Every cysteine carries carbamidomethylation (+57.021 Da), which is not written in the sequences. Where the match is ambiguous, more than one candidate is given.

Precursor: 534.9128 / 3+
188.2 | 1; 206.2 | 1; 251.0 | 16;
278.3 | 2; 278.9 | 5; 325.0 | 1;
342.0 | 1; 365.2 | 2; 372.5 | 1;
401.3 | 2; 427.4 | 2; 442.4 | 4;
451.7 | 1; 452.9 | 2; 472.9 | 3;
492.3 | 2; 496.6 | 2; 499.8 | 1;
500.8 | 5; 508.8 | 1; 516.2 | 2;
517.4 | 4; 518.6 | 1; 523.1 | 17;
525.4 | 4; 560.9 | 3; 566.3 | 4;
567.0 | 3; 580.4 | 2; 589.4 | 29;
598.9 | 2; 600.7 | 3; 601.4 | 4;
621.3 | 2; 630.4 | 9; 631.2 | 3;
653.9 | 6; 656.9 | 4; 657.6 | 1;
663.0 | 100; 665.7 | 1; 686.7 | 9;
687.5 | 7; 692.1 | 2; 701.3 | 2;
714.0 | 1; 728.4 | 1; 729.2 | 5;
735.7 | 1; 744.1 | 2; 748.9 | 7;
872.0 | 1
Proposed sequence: DYFGAHTYERTDK, 0.99
Monoisotopic mass: 1601.7110 Da; Bond coverage: 4 of 12; Source protein: 6-phosphogluconate dehydrogenase, decarboxylating (C8U37_10721, A0A2T5ILF1); Location: 449-461
Peak labels: 525.4 is y8^2, 560.9 is y9^2, 589.4 is y10^2, 663.0 is y11^2, 278.9 is b2, 630.4 is y5-H2O, 516.2 is y8-H2O^2, 653.9 is y11-H2O^2, 251.0 is a2

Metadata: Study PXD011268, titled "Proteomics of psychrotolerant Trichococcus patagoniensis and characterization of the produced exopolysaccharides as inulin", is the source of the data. Sample: Trichococcus patagoniensis. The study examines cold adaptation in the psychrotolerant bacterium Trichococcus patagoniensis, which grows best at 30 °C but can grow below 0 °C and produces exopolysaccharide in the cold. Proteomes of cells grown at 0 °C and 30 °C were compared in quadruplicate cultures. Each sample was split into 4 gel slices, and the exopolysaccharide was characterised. Experimental condition: strain: DSM 18806T; material: cells; treatment: growth at 0 °C; extract: French press lysate, in-gel tryptic digest; fraction: gel slice b. The sample was digested using trypsin. Fragmentation by CID; spectra measured on LTQ Orbitrap. Fragment tolerance: 0.5 m/z.